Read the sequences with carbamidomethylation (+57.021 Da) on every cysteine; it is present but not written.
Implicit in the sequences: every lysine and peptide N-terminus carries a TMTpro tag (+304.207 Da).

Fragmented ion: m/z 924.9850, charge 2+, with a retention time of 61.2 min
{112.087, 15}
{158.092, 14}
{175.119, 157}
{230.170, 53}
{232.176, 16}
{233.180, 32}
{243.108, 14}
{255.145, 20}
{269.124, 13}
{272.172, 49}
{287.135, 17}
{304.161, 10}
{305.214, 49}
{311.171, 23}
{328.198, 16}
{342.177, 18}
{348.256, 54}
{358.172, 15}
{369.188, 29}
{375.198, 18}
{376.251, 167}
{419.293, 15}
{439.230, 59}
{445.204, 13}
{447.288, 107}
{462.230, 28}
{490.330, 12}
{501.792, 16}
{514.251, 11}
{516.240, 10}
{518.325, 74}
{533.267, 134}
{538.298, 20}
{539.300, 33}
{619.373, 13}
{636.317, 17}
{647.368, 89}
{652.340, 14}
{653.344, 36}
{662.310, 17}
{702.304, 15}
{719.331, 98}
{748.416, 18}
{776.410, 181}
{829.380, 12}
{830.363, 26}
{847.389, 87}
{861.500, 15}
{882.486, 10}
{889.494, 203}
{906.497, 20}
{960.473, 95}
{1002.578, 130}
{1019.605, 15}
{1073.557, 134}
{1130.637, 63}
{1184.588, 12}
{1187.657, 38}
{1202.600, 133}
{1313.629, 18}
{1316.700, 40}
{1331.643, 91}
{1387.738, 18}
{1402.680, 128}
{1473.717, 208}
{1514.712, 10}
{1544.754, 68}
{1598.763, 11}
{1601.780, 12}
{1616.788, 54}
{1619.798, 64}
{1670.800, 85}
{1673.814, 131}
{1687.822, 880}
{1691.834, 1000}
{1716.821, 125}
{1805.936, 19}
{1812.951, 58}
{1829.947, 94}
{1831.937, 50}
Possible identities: {"AAAEELLQGEASAER": 0.99}
Modified residues: only the fixed ones
Elemental formula: C71[13C]7H130N20[15N]2O29
Mass error: +0.3 ppm
Intensity explained: 47%
Bonds covered: 14 of 14
Source protein: Tubulin-specific chaperone C (Tbcc, M0R7S2)
Protein positions: 68-82
Fragment assignments: 1473.717 -> y14, 889.494 -> b6, 776.410 -> b5, 376.251 -> b1, 175.119 -> y1, 533.267 -> y5, 1073.557 -> y10, 1202.600 -> y11, 1002.578 -> b7, 1402.680 -> y13, 447.288 -> b2, 719.331 -> y7, 960.473 -> y9, 1331.643 -> y12, 647.368 -> b4, 847.389 -> y8, 518.325 -> b3, 1130.637 -> b8, 348.256 -> a1, 305.214 -> whole tag, 1316.700 -> b10, 1187.657 -> b9, 462.230 -> y4, 830.363 -> y8-NH3, 1313.629 -> y12-H2O, 1387.738 -> b11, 748.416 -> a5, 375.198 -> y3, 662.310 -> y6, 287.135 -> y2-NH3, 861.500 -> a6, 358.172 -> y3-NH3, 702.304 -> y7-NH3, 419.293 -> a2, 112.087 -> immonium R-NH3, 158.092 -> y1-NH3, 619.373 -> a4, 445.204 -> y4-NH3, 829.380 -> y8-H2O, 490.330 -> a3, 1184.588 -> y11-H2O, 304.161 -> y2, 516.240 -> y5-NH3

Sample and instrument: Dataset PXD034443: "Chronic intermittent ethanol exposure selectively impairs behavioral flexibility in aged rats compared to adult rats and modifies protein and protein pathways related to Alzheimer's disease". The specimen is from Rattus norvegicus. Recorded for this sample: material: hippocampus; time: aged (70 weeks old at start); tmt mix: ethanol gavage and water gavage rats; fraction: 11. Cleavage enzyme: trypsin. Data were collected on Q Exactive HF.